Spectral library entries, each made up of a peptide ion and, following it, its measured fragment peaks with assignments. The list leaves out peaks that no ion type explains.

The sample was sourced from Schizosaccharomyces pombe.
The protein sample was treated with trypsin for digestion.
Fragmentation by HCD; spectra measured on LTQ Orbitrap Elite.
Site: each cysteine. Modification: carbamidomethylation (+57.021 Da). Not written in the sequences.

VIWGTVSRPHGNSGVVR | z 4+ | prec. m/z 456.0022
159.091 <29%> Imm-W
175.118 <2%> y1
185.165 <65%> a2
213.160 <15%> b2
244.107 <7%> int(WG)
272.174 <4%> int(IW-CO)
300.170 <5%> int(IW)
345.156 <4%> int(WGT)
461.744 <4%> y9++
474.921 <16%> y14+++
531.275 <100%> y10-NH3++
536.950 <52%> y15+++
574.646 <7%> y16+++
583.312 <21%> y11++
632.845 <18%> y12++
683.371 <25%> y13++
688.364 <4%> y7
702.876 <5%> y14-H2O++
703.378 <8%> y14-H2O++ 13C
711.881 <84%> y14++
804.917 <7%> y15++
Posterior probability: 0.99

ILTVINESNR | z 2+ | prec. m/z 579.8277
173.128 <8%> int(TV-CO)
175.119 <1%> y1
199.180 <49%> a2
201.123 <8%> int(TV)
215.138 <2%> int(LT)
227.175 <38%> b2
296.197 <3%> int(LTV-H2O)
310.212 <11%> b3-H2O
314.206 <4%> int(LTV)
328.222 <15%> b3
366.686 <4%> y6++
376.193 <5%> y3
399.295 <3%> a4
409.280 <12%> b4-H2O
416.220 <2%> y7++
427.291 <8%> b4
457.736 <4%> y8-H2O++
466.742 <7%> y8++
505.235 <6%> y4
512.381 <1%> a5
514.280 <8%> y9-H2O++
522.363 <2%> b5-H2O
523.283 <4%> y9++
540.374 <1%> b5
570.821 <25%> p-H2O++
619.278 <37%> y5
715.334 <2%> y6-NH3
732.362 <58%> y6
831.430 <31%> y7
914.471 <2%> y8-H2O
915.450 <3%> y8-NH3
932.478 <100%> y8
1045.562 <12%> y9
Posterior probability: 0.99

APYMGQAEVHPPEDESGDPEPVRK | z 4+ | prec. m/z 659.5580
136.075 <9%> Imm-Y
141.102 <14%> a2
169.097 <16%> b2
199.108 <6%> int(PE-CO)
227.103 <15%> int(PE)
250.171 <9%> y4++
332.161 <13%> b3
363.218 <100%> y6++
463.200 <6%> b4
499.335 <45%> y4
517.914 <9%> y14+++
542.747 <5%> b10++
641.800 <30%> y23++++
642.050 <40%> y23++++ 13C
704.323 <5%> b13++
725.008 <25%> y20+++
761.833 <7%> b14++
768.690 <11%> y21+++
769.023 <20%> y21+++ 13C
776.366 <19%> y14++
823.048 <17%> y22+++
826.354 <12%> b15++
898.375 <6%> b17++
947.422 <5%> b9
955.897 <58%> b18++
994.465 <5%> y18++
1084.492 <8%> b10
1087.021 <6%> y20++
Posterior probability: 0.98